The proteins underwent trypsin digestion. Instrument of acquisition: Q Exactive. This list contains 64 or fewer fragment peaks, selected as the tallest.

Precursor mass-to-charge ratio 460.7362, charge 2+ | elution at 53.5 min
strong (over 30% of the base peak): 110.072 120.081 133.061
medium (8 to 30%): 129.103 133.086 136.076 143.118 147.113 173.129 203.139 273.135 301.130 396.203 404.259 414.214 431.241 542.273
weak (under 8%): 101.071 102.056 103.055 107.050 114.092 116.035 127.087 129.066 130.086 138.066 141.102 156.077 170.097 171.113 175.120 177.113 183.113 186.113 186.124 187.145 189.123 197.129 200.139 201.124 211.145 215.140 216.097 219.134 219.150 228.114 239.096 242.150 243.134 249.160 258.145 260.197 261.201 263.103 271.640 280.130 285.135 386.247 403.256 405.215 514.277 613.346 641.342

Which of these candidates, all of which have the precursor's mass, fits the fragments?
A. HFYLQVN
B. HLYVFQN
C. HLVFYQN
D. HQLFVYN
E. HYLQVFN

Pick E, HYLQVFN.

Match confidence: strong
Peak annotations:
* 133.061 = y1
* 280.130 = y2
* 301.130 = b2
* 414.214 = b3
* 542.273 = b4
* 271.640 = b4++
* 641.342 = b5
* 116.035 = y1-NH3
* 263.103 = y2-NH3
* 396.203 = b3-H2O
* 273.135 = a2
* 514.277 = a4
* 613.346 = a5
* 242.150 = int. LQ
* 405.215 = int. YLQ
* 101.071 = imm(Q)
* 110.072 = imm(H)
* 120.081 = imm(F)
* 136.076 = imm(Y)